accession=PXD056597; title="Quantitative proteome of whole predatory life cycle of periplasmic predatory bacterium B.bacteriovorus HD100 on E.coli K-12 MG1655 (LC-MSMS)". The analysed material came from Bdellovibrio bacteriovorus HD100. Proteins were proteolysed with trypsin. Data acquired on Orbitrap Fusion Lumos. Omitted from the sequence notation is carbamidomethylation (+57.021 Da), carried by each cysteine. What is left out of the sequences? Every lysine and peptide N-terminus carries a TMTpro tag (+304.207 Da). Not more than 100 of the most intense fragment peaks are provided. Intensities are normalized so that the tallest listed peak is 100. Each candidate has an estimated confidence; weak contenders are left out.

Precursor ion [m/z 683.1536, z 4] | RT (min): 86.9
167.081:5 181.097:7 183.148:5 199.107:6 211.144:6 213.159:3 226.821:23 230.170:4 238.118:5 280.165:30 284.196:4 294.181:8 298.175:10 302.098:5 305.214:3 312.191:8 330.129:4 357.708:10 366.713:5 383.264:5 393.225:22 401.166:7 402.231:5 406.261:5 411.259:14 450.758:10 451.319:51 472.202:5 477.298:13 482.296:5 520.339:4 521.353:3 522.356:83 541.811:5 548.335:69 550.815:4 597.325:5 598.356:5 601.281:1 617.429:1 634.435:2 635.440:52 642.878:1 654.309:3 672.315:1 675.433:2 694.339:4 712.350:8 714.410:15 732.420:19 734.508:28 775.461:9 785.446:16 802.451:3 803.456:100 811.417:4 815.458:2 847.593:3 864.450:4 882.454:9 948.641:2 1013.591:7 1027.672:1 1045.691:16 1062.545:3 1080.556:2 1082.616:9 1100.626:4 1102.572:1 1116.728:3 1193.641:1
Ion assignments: 181.097: int PT-H2O; 183.148: int PL-CO; 199.107: int PT; 211.144: int PL; 213.159: int IV; 280.165: int PLS-H2O; 284.196: int VIA; 294.181: int PTI-H2O; 298.175: int PLS; 302.098: int ADD; 305.214: tag ion; 312.191: int PTI; 330.129: int DDV; 401.166: int ADDV; 406.261: b(1)+; 411.259: int PLSI; 451.319: y(1)+; 477.298: b(2)+; 482.296: int PLSIA; 520.339: a(3)+; 522.356: y(2)+; 548.335: b(3)+; 597.325: int PLSIAD; 617.429: y(3)-H2O+; 635.440: y(3)+; 714.410: b(5)-H2O+; 732.420: b(5)+; 734.508: y(4)+; 775.461: a(6)+; 785.446: b(6)-H2O+; 803.456: b(6)+; 847.593: y(5)+; 948.641: y(6)+; 1013.591: b(8)+; 1027.672: y(7)-H2O+; 1045.691: y(7)+; 1082.616: b(9)-H2O+; 1100.626: b(9)+; 1116.728: y(8)+
Potential peptides: {"TAAPSAPLSIADDVAPTIVIAK": "99%"}
PTMs: only the fixed ones
Monoisotopic mass: 2728.5872 Da
Intensity explained: 79%
Cleavages seen: 15 of 21
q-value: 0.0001
Protein match: DNA polymerase I (polA, Q6MPP6)
Residues: 303-324
Measured neutral mass: 2728.585 Da